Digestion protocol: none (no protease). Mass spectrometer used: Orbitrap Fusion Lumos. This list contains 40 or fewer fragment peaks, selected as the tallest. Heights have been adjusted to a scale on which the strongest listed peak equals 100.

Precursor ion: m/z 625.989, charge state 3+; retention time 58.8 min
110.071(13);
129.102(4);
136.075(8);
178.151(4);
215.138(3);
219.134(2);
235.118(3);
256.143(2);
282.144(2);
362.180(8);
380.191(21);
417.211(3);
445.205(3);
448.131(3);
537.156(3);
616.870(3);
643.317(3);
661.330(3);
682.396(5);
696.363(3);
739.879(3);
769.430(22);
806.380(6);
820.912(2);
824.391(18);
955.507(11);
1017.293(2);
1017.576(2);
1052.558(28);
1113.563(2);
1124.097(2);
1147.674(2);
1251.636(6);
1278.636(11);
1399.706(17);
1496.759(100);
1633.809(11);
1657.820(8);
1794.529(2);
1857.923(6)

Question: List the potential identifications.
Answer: ELHPPSYPWSHRGLLS, high

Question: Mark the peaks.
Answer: y13 = 1496.759 | y9 = 1052.558 | y7 = 769.430 | b3 = 380.191 | b7 = 824.391 | y12 = 1399.706 | Imm-H = 110.071 | y14 = 1633.809 | y8 = 955.507 | b3-H2O = 362.180 | b14 = 1657.820 | Imm-Y = 136.075 | b7-H2O = 806.380 | y6 = 682.396 | b6-H2O = 643.317 | y13-H2O++ = 739.879 | int PPSY = 445.205 | a2 = 215.138 | int HP = 235.118 | b6 = 661.330 | int PPS = 282.144 | y2 = 219.134